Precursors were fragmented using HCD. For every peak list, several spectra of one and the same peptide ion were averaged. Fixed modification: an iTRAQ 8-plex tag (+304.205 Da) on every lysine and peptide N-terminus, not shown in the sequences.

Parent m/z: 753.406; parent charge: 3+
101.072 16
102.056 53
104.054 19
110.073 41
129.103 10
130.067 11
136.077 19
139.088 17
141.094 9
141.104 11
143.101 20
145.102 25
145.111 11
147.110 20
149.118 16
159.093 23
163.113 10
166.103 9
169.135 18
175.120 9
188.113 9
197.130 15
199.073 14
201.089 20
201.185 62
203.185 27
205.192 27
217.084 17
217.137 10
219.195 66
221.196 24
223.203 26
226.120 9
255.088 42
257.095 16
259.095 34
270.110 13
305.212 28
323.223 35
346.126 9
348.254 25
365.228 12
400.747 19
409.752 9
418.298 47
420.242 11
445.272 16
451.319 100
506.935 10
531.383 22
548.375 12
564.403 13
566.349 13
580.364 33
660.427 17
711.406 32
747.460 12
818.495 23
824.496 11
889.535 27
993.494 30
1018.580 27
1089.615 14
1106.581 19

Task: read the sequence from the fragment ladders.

The 3+ precursor ion, m/z 753.406, has neutral mass 2257.196 Da.

y-ion series, C-terminus onward, starting at 19.018 (water plus a proton):
y1 451.319: +432.301 = K(+304.21)
y2 580.364: +129.045 = E
y3 711.406: +131.042 = M
y4 824.496: +113.090 = L/I
Subtract the last y ion from the whole peptide (MH+): 1433.71 = a gap, left open

Beginning at a proton (1.007), read the b ions from the N-terminus:
b1 418.298: +417.291 = L/I with the terminal +304.21
b2 531.383: +113.085 = L/I
b3 660.427: +129.044 = E
b4 747.460: +87.033 = S
b5 818.495: +71.035 = A
b6 889.535: +71.040 = A
b7 1018.580: +129.045 = E
b8 1089.615: +71.035 = A

From b 1089.615, y 824.496 and the neutral mass: 345.10 = a gap, left open

These singly charged ions give only part of the sequence: LLESAAEA<gap 345.10>LMEK. I and L are not distinguished.

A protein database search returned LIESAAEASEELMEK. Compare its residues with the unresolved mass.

345.10 = SEE (calculated 345.117)
Its calculated mass is 2257.197 Da, and the precursor gives 2257.196.

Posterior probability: 99%
Peak assignments: 102.056: immonium E, 104.054: immonium M, 305.212: cleaved tag, 346.126: int(SEE), 418.298: b1, 451.319: y1, 531.383: b2, 580.364: y2, 660.427: b3, 711.406: y3, 747.460: b4, 818.495: b5, 824.496: y4, 889.535: b6, 1018.580: b7, 1089.615: b8